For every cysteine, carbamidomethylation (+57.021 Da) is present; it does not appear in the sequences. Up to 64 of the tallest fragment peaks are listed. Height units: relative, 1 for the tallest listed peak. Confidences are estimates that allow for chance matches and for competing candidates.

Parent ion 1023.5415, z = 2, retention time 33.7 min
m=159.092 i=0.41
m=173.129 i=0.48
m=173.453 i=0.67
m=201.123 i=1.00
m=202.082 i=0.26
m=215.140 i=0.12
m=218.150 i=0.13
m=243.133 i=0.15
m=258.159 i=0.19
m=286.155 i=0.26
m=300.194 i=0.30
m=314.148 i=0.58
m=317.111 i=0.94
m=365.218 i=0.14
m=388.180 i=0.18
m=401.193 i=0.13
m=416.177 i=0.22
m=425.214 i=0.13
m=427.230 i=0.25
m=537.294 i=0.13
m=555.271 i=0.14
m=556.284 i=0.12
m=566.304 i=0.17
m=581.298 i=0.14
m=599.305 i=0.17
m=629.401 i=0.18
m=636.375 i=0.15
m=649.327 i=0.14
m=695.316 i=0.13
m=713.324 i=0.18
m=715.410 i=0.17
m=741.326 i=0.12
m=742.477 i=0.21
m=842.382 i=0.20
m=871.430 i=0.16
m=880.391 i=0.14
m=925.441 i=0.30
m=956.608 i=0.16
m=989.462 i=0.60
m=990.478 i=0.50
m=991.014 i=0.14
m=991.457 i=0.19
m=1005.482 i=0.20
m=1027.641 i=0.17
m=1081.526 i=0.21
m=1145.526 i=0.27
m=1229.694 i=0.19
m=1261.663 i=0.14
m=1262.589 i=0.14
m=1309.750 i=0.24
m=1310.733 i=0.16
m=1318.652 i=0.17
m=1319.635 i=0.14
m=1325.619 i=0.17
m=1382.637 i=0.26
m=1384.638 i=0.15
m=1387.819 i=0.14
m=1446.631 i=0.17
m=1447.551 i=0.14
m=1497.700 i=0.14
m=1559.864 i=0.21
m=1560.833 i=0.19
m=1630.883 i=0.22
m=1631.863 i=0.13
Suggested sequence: SNDVAGDGTTTATILAQAIVK
Confidence: 90%
Backbone bonds with an ion: 9 of 20 | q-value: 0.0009 | Protein: Chaperonin GroEL (groEL, Q8R5X7) | Protein positions: 80-100 | Protein's organism: Fusobacterium nucleatum
Peaks accounted for: 202.082: b2 | 317.111: b3 | 388.180: a4 | 416.177: b4 | 629.401: y6 | 742.477: y7 | 956.608: y9 | 1027.641: y10 | 1387.819: y14 | 1559.864: y16 | 1630.883: y17
Likely also present: TVVWNGPM[Oxidation]GVFEM[Oxidation]SNFAK/2 at m/z 1023.48, with 201.123: b2 | 218.150: y2 | 300.194: b3 | 365.218: y3 | 713.324: y6 | 1145.526: y10 | 1446.631: y13

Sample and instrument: The origin of the sample is Fusobacterium nucleatum subsp. nucleatum ATCC 23726. Experimental condition: strain: ATCC 23726. Protein cleavage by trypsin. How were the spectra acquired? On Orbitrap Fusion, using HCD.